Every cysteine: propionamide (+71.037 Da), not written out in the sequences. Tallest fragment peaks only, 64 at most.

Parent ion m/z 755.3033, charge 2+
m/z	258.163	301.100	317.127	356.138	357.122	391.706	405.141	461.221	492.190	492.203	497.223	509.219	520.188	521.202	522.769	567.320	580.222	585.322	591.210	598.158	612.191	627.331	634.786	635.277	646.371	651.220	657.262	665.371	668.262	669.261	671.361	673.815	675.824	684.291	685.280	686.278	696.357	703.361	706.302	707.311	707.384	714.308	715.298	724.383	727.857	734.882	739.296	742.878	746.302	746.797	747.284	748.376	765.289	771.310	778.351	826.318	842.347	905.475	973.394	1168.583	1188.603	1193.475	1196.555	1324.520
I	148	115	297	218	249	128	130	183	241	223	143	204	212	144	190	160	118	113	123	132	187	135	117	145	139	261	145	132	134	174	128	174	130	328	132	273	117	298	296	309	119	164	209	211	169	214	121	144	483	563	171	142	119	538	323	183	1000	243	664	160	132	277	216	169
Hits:
1. QGMGYMASSCM[Oxidation]TR (confidence 0.99)
Modified residues: oxidation on M11
Precursor error: +2.7 ppm
Intensity explained: 46%
Bonds covered: 6 of 12
Protein match: Protein NDRG2 (NDRG2, Q9UN36)
Protein positions: 312-324
Species: Homo sapiens
Termini: one end was not made by the enzyme
Interpreted peaks: b(3) 317.127, b(4)-18 356.138, b(4)-17 357.122, b(5)-17 520.188, y(4)-17 580.222, b(6)-17 651.220, b(6) 668.262, y(5) 684.291, y(6)-64 707.311, b(7) 739.296, p-18(2+) 746.302, p-17(2+) 746.797, y(6) 771.310, y(7)-64 778.351, b(8) 826.318, y(7) 842.347, y(8) 973.394, y(10) 1193.475, y(11) 1324.520

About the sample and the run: The specimen is from Homo sapiens. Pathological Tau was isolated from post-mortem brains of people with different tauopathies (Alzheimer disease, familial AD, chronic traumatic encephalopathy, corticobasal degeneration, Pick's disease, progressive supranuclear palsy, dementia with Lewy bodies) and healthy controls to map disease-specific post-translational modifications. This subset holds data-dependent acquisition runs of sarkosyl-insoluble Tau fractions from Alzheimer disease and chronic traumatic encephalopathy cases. Experimental condition: material: cerebral cortex; clinical group: Alzheimer disease; extract: sarkosyl-insoluble fraction. Proteins were proteolysed with trypsin. Instrument = timsTOF Pro.